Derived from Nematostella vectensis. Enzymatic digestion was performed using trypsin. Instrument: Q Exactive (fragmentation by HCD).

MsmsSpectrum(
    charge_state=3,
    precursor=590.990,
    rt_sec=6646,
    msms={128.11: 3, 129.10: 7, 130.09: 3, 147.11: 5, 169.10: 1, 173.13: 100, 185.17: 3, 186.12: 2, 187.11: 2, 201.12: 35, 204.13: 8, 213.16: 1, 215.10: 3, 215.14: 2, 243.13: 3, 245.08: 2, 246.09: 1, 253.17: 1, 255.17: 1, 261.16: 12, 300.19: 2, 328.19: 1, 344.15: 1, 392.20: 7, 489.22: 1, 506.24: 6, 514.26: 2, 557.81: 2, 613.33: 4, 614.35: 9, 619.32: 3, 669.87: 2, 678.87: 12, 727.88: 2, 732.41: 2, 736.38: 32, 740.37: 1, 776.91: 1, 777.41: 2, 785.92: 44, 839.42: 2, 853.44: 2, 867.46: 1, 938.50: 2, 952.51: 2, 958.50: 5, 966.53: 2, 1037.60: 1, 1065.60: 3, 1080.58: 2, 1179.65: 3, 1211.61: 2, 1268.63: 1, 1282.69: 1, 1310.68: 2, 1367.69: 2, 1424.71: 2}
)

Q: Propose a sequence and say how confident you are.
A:
1. SLVDELRPEIINMGGK	99%

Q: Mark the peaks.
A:
ion	m/z
y1-H2O	129.10
y1-NH3	130.09
y1	147.11
a2	173.13
internal LV-CO	185.17
y2-H2O	186.12
y2-NH3	187.11
b2	201.12
y2	204.13
internal LV	213.16
internal VD	215.10
internal EL-CO	215.14
internal EL	243.13
internal DE	245.08
internal NM	246.09
y3	261.16
b3	300.19
internal LVD	328.19
internal VDE	344.15
y4	392.20
y5-NH3	489.22
y5	506.24
internal DELR	514.26
y10²⁺	557.81
y11²⁺	614.35
y6	619.32
y12-H2O²⁺	669.87
y12²⁺	678.87
y13-NH3²⁺	727.88
y7	732.41
y13²⁺	736.38
y14-H2O²⁺	776.91
y14-NH3²⁺	777.41
y14²⁺	785.92
y9	958.50

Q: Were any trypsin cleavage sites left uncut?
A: None present.

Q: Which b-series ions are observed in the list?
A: b2 and b3.

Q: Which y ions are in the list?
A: y1, y2, y3, y4, y5, y6, y7, y9, y10, y11, y12, y13 and y14.